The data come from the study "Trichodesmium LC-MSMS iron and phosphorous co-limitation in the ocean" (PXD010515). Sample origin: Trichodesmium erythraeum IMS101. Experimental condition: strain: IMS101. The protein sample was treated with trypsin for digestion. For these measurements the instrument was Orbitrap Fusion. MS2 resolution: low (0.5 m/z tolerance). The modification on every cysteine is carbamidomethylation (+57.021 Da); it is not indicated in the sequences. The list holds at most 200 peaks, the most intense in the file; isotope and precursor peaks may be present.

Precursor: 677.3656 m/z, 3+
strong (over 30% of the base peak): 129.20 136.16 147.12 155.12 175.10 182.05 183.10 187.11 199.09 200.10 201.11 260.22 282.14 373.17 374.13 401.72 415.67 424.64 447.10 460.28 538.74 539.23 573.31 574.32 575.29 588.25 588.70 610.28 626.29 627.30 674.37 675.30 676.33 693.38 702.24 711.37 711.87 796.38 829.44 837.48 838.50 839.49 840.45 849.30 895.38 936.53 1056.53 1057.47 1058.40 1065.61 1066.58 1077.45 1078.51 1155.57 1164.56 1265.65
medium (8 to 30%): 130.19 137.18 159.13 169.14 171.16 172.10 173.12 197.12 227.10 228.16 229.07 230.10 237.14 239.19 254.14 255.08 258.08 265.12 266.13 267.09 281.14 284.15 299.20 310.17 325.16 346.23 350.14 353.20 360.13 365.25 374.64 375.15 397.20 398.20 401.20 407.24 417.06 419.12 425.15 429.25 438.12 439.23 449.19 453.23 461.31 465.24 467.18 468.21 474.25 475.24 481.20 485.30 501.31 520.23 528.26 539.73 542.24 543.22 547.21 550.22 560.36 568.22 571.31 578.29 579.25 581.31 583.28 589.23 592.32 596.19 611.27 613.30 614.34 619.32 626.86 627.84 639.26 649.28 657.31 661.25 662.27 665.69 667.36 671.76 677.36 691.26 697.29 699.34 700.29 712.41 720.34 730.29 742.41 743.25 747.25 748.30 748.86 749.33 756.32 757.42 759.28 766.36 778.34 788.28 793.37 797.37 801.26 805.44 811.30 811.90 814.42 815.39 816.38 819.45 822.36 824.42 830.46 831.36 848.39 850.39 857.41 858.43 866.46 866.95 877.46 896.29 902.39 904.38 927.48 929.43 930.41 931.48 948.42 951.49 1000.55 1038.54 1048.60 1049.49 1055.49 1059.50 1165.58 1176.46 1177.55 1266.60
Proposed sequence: QAVAEEHTVEVYTISLLK [99%]
PTMs: none; Calculated mass: 2029.0732 Da; Explained intensity: 22%; Cleavages seen: 16 of 17; Protein: AMP-dependent synthetase and ligase (Tery_3181, Q10ZL8); Position in protein: 523-540; Taxon: Trichodesmium erythraeum
Peak identities: y1 at 147.12; y2 at 260.22; y3 at 373.17; y4 at 460.28; y5 at 573.31; y6 at 674.37; y7 at 837.48; y8 at 936.53; y9 at 1065.61; y10 at 1164.56; y11 at 1265.65; y12^2 at 702.24; y13^2 at 766.36; y17^2 at 951.49; b2 at 200.10; b3 at 299.20; b15^2 at 829.44; y7-H2O at 819.45; b2-H2O at 182.05; b3-H2O at 281.14; b4-NH3 at 353.20; b5-H2O at 481.20; b7-NH3 at 748.30; b8-H2O at 848.39; a2 at 172.10; b8 or y15^2 at 866.46; immonium Y at 136.16; y4+i at 461.31; y7+i at 838.50; y9+i at 1066.58; y10+i at 1165.58; y11+i at 1266.60